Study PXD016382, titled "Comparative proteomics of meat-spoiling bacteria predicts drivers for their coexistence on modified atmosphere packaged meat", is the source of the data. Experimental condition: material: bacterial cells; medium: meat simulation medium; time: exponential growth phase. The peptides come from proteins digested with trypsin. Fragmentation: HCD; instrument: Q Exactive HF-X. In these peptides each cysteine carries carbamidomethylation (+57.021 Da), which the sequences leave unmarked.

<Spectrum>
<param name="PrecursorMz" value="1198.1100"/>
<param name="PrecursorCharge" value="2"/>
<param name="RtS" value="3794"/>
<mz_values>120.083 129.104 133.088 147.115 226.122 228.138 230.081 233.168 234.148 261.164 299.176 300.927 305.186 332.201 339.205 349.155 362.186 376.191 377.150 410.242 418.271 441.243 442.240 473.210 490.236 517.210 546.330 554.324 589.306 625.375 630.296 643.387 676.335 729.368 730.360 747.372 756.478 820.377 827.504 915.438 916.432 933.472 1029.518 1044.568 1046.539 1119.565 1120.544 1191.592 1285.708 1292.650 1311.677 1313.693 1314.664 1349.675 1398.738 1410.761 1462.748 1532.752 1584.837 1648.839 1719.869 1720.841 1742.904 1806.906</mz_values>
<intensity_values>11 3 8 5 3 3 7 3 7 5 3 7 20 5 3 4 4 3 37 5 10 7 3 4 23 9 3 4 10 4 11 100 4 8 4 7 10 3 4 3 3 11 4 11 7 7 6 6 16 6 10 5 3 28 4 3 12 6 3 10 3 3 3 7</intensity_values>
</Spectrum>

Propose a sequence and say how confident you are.
NDFLVSAWLGTM[Oxidation]GCALPGAIASK (99%)

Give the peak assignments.
643.387 → y7
377.150 → b3
1349.675 → y14
490.236 → b4
305.186 → y3
1462.748 → y15
933.472 → b8
1044.568 → y11
120.083 → Imm-F
756.478 → y8
589.306 → b5
1648.839 → y16
418.271 → y4
729.368 → b7-H2O
234.148 → y2
1046.539 → b9
1806.906 → y18
747.372 → b7
230.081 → b2
1292.650 → y13
1191.592 → y12
261.164 → internal FL
410.242 → internal PGAIA
147.115 → y1
827.504 → y9
625.375 → y7-H2O
676.335 → b6
473.210 → b4-NH3
349.155 → a3
730.360 → b7-NH3
1029.518 → b9-NH3
339.205 → internal ALPG
1584.837 → y16-CH4SO
129.104 → y1-H2O
376.191 → internal DFL
546.330 → y6
916.432 → b8-NH3
1719.869 → y17
915.438 → b8-H2O
233.168 → internal FL-CO
1742.904 → y18-CH4SO
226.122 → internal PGA

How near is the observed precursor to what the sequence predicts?
From the calculated m/z, 1198.0929, an error of +14.3 ppm follows.

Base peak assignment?
At m/z 643.387: y7, corresponding to the last 7 residues (PGAIASK), charge 1+.

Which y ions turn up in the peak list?
y1, y2, y3, y4, y6, y7, y8, y9, y11, y12, y13, y14, y15, y16, y17 and y18.